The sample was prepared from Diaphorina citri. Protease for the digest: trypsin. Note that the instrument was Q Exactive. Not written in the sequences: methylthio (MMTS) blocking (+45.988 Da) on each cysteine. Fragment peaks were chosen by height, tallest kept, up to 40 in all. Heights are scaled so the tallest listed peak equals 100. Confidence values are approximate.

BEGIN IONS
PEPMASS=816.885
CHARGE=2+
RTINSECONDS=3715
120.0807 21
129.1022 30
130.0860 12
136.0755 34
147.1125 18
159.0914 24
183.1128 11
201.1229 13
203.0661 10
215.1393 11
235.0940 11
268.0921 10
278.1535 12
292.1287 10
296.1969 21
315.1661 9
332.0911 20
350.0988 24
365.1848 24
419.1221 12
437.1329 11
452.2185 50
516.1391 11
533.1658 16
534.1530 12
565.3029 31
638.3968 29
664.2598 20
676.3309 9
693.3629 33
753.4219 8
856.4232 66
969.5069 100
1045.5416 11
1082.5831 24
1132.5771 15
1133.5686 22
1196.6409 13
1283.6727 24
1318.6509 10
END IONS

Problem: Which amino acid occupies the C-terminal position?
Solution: Lysine, symbol K.

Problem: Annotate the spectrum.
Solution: 969.5069 (y8) | 856.4232 (y7) | 452.2185 (y4) | 136.0755 (Imm-Y) | 693.3629 (y6) | 565.3029 (y5) | 129.1022 (y1-H2O) | 365.1848 (y3) | 1082.5831 (y9) | 1283.6727 (y11) | 350.0988 (b3) | 664.2598 (b6) | 332.0911 (b3-H2O) | 147.1125 (y1) | 533.1658 (b5-H2O) | 1196.6409 (y10) | 201.1229 (int(LS)) | 278.1535 (y2) | 534.1530 (b5-NH3) | 419.1221 (b4-H2O) | 130.0860 (y1-NH3) | 183.1128 (int(LS-H2O)) | 437.1329 (b4) | 292.1287 (int(YQ)) | 203.0661 (b2) | 315.1661 (int(SNI)) | 676.3309 (y6-NH3)

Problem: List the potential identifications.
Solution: {"DSM[+15.9949]SNILYQLSSMK": "very strong, 99%"}